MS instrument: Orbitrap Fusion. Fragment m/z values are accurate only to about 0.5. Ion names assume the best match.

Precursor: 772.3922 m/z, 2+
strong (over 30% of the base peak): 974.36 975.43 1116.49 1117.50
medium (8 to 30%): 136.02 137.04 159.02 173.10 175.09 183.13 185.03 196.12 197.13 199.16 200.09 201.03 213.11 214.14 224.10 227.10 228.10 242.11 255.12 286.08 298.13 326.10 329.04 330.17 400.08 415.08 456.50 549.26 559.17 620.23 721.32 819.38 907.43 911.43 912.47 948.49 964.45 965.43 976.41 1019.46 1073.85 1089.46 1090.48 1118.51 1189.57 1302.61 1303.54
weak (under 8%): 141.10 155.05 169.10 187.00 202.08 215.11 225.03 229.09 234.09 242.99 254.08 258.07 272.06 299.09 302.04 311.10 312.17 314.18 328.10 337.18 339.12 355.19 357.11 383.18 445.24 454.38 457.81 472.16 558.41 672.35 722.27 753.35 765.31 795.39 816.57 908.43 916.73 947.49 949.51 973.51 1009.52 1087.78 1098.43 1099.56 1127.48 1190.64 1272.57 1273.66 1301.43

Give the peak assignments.
immonium W: 159.02
a2+: 173.10
b2-H2O+: 183.13
y1+: 185.03
b2+: 201.03
b3-H2O+: 254.08
b3+: 272.06
y2+: 286.08
b4-H2O+: 311.10
b4+: 329.04
a5+: 400.08
y3+: 472.16
y5+: 672.35
y6+: 819.38
y7+: 948.49
y7+ 13C: 949.51
y8+: 1019.46
y9-H2O+: 1098.43
y9+: 1116.49
y9+ 13C: 1117.50
y11+: 1272.57

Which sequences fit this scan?
AEAGVPAEFSIWTR[Label:13C(6)15N(4)]
Confidence: confident, 99%

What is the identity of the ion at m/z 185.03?
For m/z 185.03, the assignment is y1+: the last residue (R), charge 1+.

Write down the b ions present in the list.
b2, b3 and b4.

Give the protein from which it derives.
Filamin-A (FLNA, P21333), residues 2251 to 2264.

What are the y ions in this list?
y1, y2, y3, y5, y6, y7, y8, y9 and y11.